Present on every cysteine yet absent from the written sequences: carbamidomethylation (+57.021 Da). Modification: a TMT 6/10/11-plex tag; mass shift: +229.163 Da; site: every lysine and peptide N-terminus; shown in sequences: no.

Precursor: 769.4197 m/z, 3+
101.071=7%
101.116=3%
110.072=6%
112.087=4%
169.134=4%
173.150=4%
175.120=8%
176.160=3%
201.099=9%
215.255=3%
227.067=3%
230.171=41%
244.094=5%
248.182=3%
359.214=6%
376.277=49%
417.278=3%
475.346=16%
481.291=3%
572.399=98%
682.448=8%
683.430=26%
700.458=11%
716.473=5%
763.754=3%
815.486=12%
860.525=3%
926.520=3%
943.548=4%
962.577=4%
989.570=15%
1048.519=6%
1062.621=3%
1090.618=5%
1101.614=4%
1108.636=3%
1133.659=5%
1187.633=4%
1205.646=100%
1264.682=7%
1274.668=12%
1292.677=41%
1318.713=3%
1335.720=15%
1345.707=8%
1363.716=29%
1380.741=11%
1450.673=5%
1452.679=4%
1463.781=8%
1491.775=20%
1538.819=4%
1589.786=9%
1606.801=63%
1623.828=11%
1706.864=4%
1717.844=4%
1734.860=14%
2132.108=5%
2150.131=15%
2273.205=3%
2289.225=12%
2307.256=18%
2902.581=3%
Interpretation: EKGSETDSAQDQPVK (99%)
Calculated monoisotopic mass: 2305.2370 Da
Precursor mass error: +0.1 ppm
Intensity explained: 80%
Protein match: Glycylpeptide N-tetradecanoyltransferase 1 (NMT1, P30419)
Species: Homo sapiens
Measured neutral mass: 2305.237 Da
Order not shown by the fragments: G3-S4
Fragment matches: immonium Q at 101.071, whole tag at 230.171, internal QD at 244.094, b1 at 359.214, y1 at 376.277, y2 at 475.346, y3 at 572.399, y4-H2O at 682.448, y4-NH3 at 683.430, y4 at 700.458, b2 at 716.473, parent-NH3^3+ at 763.754, y5 at 815.486, b4 at 860.525, y6-NH3 at 926.520, y6 at 943.548, b5 at 989.570, a6 at 1062.621, b6 at 1090.618, y8 at 1101.614, b7-H2O at 1187.633, b7 at 1205.646, a8 at 1264.682, b8-H2O at 1274.668, b8 at 1292.677, a9 at 1335.720, b9-H2O at 1345.707, b9 at 1363.716, a10 at 1463.781, b10 at 1491.775, b11-NH3 at 1589.786, b11 at 1606.801, a12 at 1706.864, b12-NH3 at 1717.844, b12 at 1734.860

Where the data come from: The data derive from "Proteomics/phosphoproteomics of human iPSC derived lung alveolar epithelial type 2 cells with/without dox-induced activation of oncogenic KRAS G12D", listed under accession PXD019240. Sampled organism(s): Homo sapiens. Digestion enzyme: trypsin. Tandem mass spectra were obtained on Q Exactive HF-X. Charge deconvolution was applied to those fragments whose charge was readable.